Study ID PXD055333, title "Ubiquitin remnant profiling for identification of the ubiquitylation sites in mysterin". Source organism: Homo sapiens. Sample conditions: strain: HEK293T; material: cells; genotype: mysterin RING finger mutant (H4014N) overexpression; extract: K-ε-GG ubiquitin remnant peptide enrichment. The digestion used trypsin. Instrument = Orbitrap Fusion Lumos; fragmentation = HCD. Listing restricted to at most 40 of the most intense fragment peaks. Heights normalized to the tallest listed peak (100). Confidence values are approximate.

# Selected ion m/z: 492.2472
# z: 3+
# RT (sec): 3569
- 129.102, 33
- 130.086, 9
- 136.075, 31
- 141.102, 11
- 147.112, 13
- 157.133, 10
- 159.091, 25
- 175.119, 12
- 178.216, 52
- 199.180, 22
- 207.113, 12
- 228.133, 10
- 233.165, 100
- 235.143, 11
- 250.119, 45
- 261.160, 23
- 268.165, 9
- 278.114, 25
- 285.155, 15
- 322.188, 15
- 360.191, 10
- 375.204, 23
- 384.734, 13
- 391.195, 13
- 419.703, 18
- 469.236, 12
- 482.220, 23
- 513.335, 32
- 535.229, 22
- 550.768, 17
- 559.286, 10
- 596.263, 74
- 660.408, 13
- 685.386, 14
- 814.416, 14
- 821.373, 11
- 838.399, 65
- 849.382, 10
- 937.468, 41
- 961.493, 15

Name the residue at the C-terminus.
Arginine (R).

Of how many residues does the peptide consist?
The peptide has 10 residues.

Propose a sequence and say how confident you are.
#1 FINYVK[+114.0429]NC[+57.0215]FR [0.99]

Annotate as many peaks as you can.
y1 (175.12); y2 (322.19); y3 (482.22); y4 (596.26); y5 (838.40); y5^2+ (419.70); y6 (937.47); y6^2+ (469.24); y7^2+ (550.77); b2 (261.16); b3 (375.20); y5-17 (821.37); a2 (233.17); int IN (228.13); int NY-28 (250.12); int NY (278.11); int INY (391.20); Y immonium (136.08)

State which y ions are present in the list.
y1, y2, y3, y4, y5, y6 and y7.

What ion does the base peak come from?
m/z 233.165 represents a2, namely the first 2 residues (FI), charge 1+, minus CO.

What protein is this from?
Nucleophosmin (NPM1, P06748), residues 268 to 277.

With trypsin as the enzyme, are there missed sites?
No site was missed.